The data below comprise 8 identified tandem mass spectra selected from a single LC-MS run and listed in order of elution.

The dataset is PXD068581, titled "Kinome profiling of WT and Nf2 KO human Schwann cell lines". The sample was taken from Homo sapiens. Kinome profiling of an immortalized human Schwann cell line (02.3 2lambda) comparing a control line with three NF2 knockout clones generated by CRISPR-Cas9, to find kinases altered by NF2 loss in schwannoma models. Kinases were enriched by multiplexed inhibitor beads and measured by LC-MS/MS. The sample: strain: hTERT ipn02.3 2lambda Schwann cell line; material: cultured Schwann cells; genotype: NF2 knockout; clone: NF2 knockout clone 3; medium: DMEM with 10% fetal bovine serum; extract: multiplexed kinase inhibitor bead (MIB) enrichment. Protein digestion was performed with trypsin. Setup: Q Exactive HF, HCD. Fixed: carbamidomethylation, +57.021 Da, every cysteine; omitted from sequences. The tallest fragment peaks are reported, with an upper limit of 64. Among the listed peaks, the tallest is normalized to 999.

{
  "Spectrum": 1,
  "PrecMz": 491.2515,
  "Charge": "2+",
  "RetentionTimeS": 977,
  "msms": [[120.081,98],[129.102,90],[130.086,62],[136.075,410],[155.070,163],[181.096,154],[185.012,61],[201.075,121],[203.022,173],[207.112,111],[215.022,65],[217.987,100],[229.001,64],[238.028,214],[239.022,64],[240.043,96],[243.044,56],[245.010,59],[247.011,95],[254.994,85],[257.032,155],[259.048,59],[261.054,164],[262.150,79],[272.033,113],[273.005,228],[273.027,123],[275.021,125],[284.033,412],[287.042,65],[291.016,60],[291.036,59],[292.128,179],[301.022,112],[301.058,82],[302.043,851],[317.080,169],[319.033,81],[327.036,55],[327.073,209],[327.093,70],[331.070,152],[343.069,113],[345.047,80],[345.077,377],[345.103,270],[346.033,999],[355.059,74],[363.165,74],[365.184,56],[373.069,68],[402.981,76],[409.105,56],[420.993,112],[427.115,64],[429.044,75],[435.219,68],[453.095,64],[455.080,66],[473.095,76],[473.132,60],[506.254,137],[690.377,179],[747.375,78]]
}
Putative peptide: YQAIASNSK - 0.90
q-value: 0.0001
Protein's organism: Homo sapiens
What each peak is:
- 435.22: y(4)
- 506.25: y(5)
- 690.38: y(7)
- 292.13: b(2)
- 363.17: b(3)
- 129.10: y(1)-H2O
- 130.09: y(1)-NH3
- 136.08: Imm-Y

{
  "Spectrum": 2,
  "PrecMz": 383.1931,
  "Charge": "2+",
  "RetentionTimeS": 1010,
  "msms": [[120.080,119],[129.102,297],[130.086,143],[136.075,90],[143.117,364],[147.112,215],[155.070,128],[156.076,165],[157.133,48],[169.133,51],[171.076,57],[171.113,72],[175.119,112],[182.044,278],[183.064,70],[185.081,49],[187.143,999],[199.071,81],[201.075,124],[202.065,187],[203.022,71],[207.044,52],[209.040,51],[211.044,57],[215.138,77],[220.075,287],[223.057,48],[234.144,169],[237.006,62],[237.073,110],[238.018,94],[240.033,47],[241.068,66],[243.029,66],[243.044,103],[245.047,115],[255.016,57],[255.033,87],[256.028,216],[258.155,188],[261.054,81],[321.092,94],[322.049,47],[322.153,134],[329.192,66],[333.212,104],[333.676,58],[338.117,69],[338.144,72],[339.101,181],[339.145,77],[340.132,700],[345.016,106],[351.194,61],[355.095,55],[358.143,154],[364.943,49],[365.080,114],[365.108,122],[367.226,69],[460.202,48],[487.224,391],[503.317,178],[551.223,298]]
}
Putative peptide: DM(ox)GIVSK - 0.90
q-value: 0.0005
Protein's organism: Homo sapiens
What each peak is:
- 147.11: y(1)
- 234.14: y(2)
- 333.21: y(3)
- 503.32: y(5)
- 129.10: y(1)-H2O
- 130.09: y(1)-NH3
- 215.14: y(4)-NH3^2+
- 199.07: b(2)-CH4SO
- 351.19: precursor-CH4SO^2+

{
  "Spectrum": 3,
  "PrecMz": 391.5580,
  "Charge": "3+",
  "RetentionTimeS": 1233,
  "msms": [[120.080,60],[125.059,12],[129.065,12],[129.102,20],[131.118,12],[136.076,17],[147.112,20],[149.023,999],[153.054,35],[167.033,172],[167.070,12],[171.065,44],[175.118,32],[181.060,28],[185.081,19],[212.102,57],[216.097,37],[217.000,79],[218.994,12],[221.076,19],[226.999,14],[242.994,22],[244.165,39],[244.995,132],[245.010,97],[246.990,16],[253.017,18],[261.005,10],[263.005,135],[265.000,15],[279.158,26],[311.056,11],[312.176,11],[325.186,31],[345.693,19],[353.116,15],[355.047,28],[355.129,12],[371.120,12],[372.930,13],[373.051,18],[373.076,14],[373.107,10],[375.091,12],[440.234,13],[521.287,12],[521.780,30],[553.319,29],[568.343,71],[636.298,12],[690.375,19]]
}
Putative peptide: LQQLHLQHR - 0.90
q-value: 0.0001
Protein's organism: Homo sapiens
What each peak is:
- 175.12: y(1)
- 312.18: y(2)
- 440.23: y(3)
- 553.32: y(4)
- 690.38: y(5)
- 345.69: y(5)^2+
- 521.78: y(8)-NH3^2+

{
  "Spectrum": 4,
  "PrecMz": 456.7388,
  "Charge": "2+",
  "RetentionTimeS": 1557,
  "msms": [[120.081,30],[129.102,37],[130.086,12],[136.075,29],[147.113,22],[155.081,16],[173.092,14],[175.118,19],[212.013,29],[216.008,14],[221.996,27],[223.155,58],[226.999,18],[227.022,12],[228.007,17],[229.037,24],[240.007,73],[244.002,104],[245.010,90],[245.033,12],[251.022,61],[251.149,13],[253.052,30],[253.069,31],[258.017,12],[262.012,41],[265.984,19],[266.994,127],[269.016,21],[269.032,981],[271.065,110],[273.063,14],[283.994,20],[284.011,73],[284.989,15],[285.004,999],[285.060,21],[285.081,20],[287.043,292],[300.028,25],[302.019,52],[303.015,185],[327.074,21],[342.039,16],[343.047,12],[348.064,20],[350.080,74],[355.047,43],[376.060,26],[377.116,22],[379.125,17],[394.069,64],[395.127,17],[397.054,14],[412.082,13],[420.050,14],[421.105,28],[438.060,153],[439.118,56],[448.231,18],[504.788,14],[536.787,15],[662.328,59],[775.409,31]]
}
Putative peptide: HIVDCIR - 0.90
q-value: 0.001
Protein's organism: Homo sapiens
What each peak is:
- 175.12: y(1)
- 448.23: y(3)
- 662.33: y(5)
- 775.41: y(6)
- 251.15: b(2)
- 223.16: a(2)

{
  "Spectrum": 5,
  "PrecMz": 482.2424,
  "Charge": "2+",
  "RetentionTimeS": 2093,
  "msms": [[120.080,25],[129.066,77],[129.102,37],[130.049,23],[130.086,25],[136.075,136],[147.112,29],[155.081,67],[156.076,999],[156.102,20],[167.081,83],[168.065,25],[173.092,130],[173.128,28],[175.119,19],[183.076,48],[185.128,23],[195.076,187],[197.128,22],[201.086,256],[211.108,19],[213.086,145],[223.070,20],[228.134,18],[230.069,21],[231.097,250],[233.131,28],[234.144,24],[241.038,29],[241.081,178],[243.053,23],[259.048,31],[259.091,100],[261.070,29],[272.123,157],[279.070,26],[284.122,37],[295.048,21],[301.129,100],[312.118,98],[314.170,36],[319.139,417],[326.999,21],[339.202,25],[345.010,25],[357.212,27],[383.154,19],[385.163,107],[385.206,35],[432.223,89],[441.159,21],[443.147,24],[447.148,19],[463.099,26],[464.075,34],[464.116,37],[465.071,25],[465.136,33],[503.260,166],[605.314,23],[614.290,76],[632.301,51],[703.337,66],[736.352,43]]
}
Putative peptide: VQMEELSK - 0.90
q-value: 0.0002
Protein's organism: Homo sapiens
What each peak is:
- 147.11: y(1)
- 234.14: y(2)
- 605.31: y(5)
- 736.35: y(6)
- 228.13: b(2)
- 129.10: y(1)-H2O
- 130.09: y(1)-NH3
- 211.11: b(2)-NH3

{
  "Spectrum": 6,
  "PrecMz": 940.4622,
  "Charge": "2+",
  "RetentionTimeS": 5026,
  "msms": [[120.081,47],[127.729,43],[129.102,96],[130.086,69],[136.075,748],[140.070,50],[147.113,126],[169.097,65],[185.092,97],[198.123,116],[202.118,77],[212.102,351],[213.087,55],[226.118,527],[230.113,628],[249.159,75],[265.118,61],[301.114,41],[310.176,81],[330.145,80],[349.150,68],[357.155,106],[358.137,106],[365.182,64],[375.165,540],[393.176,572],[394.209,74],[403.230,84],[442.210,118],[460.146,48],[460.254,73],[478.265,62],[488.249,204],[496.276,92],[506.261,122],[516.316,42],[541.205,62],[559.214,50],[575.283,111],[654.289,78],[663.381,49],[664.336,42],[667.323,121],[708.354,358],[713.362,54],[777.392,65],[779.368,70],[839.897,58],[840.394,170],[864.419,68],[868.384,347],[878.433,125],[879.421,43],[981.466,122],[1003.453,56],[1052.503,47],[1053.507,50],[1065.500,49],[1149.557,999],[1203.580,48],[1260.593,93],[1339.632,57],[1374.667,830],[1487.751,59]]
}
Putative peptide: QTYLPQPAICPDSVYK - 0.99
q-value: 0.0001
Protein's organism: Homo sapiens
What each peak is:
- 147.11: y(1)
- 310.18: y(2)
- 496.28: y(4)
- 708.35: y(6)
- 868.38: y(7)
- 981.47: y(8)
- 1052.50: y(9)
- 1149.56: y(10)
- 575.28: y(10)^2+
- 1374.67: y(12)
- 1487.75: y(13)
- 230.11: b(2)
- 393.18: b(3)
- 506.26: b(4)
- 129.10: y(1)-H2O
- 130.09: y(1)-NH3
- 478.27: y(4)-H2O
- 1260.59: y(11)-NH3
- 212.10: b(2)-H2O
- 213.09: b(2)-NH3
- 375.17: b(3)-H2O
- 488.25: b(4)-H2O
- 713.36: b(6)-H2O
- 202.12: a(2)
- 365.18: a(3)
- 169.10: int. PA
- 198.12: int. PQ-CO
- 226.12: int. PQ
- 265.12: int. TY
- 394.21: int. PQPA
- 442.21: int. PAIC
- 460.15: int. CPDS
- 654.29: int. PAICPD
- 667.32: int. PQPAIC
- 136.08: Imm-Y
- 1053.51: y(9) iso1

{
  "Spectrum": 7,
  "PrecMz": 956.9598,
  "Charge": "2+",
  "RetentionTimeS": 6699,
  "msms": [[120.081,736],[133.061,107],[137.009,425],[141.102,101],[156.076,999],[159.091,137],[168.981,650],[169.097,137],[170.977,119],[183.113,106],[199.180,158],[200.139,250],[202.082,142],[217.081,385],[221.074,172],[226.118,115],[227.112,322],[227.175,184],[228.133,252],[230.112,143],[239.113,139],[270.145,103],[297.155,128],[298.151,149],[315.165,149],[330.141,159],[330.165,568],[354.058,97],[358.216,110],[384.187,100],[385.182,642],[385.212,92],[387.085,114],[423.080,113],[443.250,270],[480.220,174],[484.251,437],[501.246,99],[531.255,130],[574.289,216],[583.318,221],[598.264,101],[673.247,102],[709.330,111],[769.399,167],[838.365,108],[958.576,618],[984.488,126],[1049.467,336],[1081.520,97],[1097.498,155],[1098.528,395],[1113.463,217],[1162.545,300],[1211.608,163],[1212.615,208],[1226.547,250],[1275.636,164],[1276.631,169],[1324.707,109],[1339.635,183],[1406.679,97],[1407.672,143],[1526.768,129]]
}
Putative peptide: SELLMIIQM(ox)ETQSSMR - 0.99
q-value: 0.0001
Protein's organism: Homo sapiens
What each peak is:
- 480.22: y(4)
- 709.33: y(6)
- 838.37: y(7)
- 1113.46: y(9)
- 1226.55: y(10)
- 1339.64: y(11)
- 217.08: b(2)
- 330.17: b(3)
- 443.25: b(4)
- 574.29: b(5)
- 1049.47: y(9)-CH4SO
- 1162.55: y(10)-CH4SO
- 1275.64: y(11)-CH4SO
- 1406.68: y(12)-CH4SO
- 1276.63: y(11)-CH4SO iso1
- 1407.67: y(12)-CH4SO iso1

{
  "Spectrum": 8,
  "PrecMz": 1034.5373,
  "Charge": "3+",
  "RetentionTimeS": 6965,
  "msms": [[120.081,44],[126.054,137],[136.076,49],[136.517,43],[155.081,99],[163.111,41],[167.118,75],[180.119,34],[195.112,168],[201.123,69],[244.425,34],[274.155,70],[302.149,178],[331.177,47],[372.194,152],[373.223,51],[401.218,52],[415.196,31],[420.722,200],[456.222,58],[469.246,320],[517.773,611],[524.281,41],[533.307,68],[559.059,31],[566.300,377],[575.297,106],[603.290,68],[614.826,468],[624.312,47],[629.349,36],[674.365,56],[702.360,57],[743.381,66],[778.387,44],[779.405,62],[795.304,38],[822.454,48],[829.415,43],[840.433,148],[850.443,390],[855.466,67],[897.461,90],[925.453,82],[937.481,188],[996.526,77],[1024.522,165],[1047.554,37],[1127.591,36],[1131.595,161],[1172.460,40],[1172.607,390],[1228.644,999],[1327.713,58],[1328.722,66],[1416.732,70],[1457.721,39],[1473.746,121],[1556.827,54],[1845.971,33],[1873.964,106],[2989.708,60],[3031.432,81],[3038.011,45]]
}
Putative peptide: GPYPPGPLAPPQPFGPGFVPPPPPPPYGPGR - 0.90
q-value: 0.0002
Protein's organism: Homo sapiens
What each peak is:
- 743.38: y(7)
- 372.19: y(7)^2+
- 840.43: y(8)
- 420.72: y(8)^2+
- 937.48: y(9)
- 469.25: y(9)^2+
- 517.77: y(10)^2+
- 1131.60: y(11)
- 566.30: y(11)^2+
- 1228.64: y(12)
- 614.83: y(12)^2+
- 1327.71: y(13)
- 155.08: b(2)
- 415.20: b(4)
- 779.41: b(8)
- 850.44: b(9)
- 1172.61: b(12)
- 1416.73: b(14)
- 1473.75: b(15)
- 1873.96: b(19)
- 822.45: a(9)
- 1845.97: a(19)
- 167.12: int. PP-CO
- 195.11: int. PP
- 302.15: int. PFG
- 401.22: int. PGFV
- 456.22: int. PFGPG
- 533.31: int. PPGPLA
- 603.29: int. PFGPGF
- 624.31: int. PPQPFG
- 120.08: Imm-F
- 136.08: Imm-Y
- 1328.72: y(13) iso1